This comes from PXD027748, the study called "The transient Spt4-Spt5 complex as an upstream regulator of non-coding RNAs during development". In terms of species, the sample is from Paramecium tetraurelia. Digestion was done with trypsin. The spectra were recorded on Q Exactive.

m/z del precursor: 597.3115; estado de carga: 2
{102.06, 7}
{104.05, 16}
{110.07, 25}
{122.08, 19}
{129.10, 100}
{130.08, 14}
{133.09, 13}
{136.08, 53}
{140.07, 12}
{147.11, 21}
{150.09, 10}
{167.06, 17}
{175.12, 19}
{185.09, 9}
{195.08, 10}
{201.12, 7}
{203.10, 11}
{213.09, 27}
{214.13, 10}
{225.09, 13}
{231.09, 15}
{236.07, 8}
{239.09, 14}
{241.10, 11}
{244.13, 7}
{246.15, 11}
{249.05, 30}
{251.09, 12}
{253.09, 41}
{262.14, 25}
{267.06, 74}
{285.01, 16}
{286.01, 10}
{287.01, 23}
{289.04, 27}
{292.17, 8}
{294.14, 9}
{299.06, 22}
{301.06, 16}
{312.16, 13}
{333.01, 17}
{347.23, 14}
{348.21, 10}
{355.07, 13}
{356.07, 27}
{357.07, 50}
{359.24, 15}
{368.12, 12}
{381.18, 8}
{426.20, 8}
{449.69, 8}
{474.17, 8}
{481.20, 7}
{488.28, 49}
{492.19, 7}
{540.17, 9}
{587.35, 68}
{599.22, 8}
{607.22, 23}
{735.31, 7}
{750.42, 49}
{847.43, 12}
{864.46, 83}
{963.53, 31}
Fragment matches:
175.12	y1 +R
246.15	y2 +A
359.24	y3 +I
488.28	y4 +E
587.35	y5 +V
750.42	y6 +Y
864.46	y7 +N
963.53	y8 +V
847.43	y7-NH3
213.09	b2-H2O
312.16	b3-H2O
426.20	b4-H2O
102.06	a1
136.08	immonium Y
Candidates:
  ETVNYVEIAR (prob. 0.99)
Mods: none
Calculated monoisotopic mass: 1192.6088 Da
Mass error: -0.3 ppm
Cleavages seen: 8 of 9